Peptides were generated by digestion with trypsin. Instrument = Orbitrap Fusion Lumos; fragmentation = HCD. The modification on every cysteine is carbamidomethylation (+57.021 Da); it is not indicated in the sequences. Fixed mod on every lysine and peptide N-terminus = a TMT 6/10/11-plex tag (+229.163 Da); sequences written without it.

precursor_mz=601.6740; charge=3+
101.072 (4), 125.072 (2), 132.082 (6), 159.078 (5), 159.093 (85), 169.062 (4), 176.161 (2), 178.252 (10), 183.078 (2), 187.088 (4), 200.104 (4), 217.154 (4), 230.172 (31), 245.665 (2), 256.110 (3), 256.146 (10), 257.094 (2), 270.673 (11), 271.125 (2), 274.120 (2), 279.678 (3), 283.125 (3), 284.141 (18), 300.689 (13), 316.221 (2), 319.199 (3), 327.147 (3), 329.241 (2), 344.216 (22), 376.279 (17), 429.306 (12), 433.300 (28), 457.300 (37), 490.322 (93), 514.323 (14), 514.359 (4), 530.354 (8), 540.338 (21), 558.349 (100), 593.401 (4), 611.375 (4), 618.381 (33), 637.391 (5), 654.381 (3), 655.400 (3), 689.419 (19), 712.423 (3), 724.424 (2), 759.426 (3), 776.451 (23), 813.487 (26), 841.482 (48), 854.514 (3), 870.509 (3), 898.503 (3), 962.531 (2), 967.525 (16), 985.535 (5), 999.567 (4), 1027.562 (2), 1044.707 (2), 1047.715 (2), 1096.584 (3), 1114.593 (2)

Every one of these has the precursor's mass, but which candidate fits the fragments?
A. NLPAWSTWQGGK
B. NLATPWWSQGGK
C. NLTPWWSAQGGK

NLTPWWSAQGGK, listed as C.

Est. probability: 99%
Fragment ions:
| m/z | ion |
|---|---|
| 101.072 | Imm-Q |
| 159.078 | internal SA |
| 159.093 | Imm-W |
| 200.104 | internal AQ |
| 217.154 | y2^2 |
| 230.172 | intact tag |
| 245.665 | y3^2 |
| 256.110 | internal WS-H2O |
| 256.146 | internal PW-CO |
| 274.120 | internal WS |
| 284.141 | internal PW |
| 316.221 | a1 |
| 344.216 | b1 |
| 376.279 | y1 |
| 429.306 | a2 |
| 433.300 | y2 |
| 457.300 | b2 |
| 490.322 | y3 |
| 530.354 | a3 |
| 540.338 | b3-H2O |
| 558.349 | b3 |
| 618.381 | y4 |
| 637.391 | b4-H2O |
| 655.400 | b4 |
| 689.419 | y5 |
| 759.426 | y6-NH3 |
| 776.451 | y6 |
| 813.487 | a5 |
| 841.482 | b5 |
| 962.531 | y7 |
| 999.567 | a6 |
| 1027.562 | b6 |
| 1096.584 | b7-H2O |
| 1114.593 | b7 |